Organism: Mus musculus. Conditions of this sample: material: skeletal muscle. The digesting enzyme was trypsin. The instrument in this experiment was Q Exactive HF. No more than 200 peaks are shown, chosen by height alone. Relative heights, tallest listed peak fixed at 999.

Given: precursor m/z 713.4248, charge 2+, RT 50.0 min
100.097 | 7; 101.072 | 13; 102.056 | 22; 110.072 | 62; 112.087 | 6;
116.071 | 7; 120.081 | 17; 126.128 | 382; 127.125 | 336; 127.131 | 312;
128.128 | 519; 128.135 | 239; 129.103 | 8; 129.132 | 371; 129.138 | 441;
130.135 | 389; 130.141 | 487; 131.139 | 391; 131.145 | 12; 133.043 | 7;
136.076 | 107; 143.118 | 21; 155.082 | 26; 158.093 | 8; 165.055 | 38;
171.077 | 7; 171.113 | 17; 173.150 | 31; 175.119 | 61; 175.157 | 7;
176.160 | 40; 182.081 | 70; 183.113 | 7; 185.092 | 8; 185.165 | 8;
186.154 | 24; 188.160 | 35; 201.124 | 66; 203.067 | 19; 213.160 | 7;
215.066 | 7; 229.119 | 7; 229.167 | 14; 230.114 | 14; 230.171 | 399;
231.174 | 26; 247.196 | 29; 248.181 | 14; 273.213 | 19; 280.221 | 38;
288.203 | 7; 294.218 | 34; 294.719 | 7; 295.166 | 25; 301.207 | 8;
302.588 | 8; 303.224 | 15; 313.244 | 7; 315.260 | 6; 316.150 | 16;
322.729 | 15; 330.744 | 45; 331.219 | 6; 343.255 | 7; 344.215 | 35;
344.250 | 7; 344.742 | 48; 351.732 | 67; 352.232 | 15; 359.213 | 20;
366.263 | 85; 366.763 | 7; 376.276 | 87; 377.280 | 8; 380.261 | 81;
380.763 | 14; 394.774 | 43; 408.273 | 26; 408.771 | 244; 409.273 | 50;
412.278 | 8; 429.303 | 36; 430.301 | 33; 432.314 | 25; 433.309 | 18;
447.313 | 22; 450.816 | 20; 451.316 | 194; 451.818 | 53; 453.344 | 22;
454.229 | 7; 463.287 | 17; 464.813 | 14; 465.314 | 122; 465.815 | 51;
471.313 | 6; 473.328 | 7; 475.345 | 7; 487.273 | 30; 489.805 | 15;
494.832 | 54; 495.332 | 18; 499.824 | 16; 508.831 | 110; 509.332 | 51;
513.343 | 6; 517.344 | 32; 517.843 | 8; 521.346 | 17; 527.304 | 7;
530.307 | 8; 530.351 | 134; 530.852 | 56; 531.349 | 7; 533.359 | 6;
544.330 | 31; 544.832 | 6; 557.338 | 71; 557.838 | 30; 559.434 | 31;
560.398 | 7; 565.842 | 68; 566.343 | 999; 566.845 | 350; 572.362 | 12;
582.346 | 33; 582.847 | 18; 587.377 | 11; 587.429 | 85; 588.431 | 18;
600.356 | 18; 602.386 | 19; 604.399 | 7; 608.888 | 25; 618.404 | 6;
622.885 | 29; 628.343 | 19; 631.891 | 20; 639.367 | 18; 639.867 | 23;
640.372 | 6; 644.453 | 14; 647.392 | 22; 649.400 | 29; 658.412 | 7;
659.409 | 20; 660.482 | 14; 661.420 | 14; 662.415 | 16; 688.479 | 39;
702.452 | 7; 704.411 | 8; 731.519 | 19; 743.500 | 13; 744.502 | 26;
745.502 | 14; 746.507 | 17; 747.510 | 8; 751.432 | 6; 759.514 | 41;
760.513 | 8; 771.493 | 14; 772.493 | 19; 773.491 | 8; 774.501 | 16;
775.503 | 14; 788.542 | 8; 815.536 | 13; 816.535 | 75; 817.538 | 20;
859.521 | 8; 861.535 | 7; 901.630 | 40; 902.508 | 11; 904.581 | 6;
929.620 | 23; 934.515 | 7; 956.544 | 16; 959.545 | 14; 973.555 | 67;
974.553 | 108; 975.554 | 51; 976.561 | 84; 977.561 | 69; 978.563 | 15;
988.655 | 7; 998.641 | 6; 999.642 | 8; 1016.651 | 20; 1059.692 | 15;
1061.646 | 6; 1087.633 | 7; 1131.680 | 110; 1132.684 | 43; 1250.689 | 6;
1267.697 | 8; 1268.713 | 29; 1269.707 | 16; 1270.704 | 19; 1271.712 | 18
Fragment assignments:
182.081 → y1+
295.166 → y2+
587.429 → b1+
688.479 → b2+
759.514 → b3+
816.535 → b4+
408.771 → b4++
929.620 → b5+
465.314 → b5++
1016.651 → b6+
508.831 → b6++
1131.680 → b7+
566.343 → b7++
622.885 → b8++
998.641 → b6-H2O+
499.824 → b6-H2O++
557.338 → b7-H2O++
559.434 → a1+
660.482 → a2+
731.519 → a3+
788.542 → a4+
901.630 → a5+
988.655 → a6+
704.411 → parent-H2O++
143.118 → int(GL-CO)
171.113 → int(GL)
183.113 → int(LS-H2O)
201.124 → int(LS)
203.067 → int(SD)
229.119 → int(DL)
230.114 → int(TAG)
316.150 → int(LSD)
136.076 → imm Y
230.171 → whole tag
126.128 → reporter ion
127.125 → reporter ion
127.131 → reporter ion
128.128 → reporter ion
128.135 → reporter ion
129.132 → reporter ion
129.138 → reporter ion
130.135 → reporter ion
130.141 → reporter ion
131.139 → reporter ion
131.145 → reporter ion
231.174 → whole tag M+1
409.273 → b4++ M+1
465.815 → b5++ M+1
509.332 → b6++ M+1
557.838 → b7-H2O++ M+1
566.845 → b7++ M+1
588.431 → b1+ M+1
760.513 → b3+ M+1
817.538 → b4+ M+1
1132.684 → b7+ M+1
Plausible peptides:
* (tmt)-K(tmt)TAGLSDLY	confident, 99%
Molecular formula: C59[13C]8H110N12[15N]2O19
Theoretical neutral mass: 1424.8281 Da
Matched intensity: 69%
Cleavages seen: 8 of 8
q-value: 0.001
Neutral mass: 1424.835 Da
Residues whose order the peaks leave open: none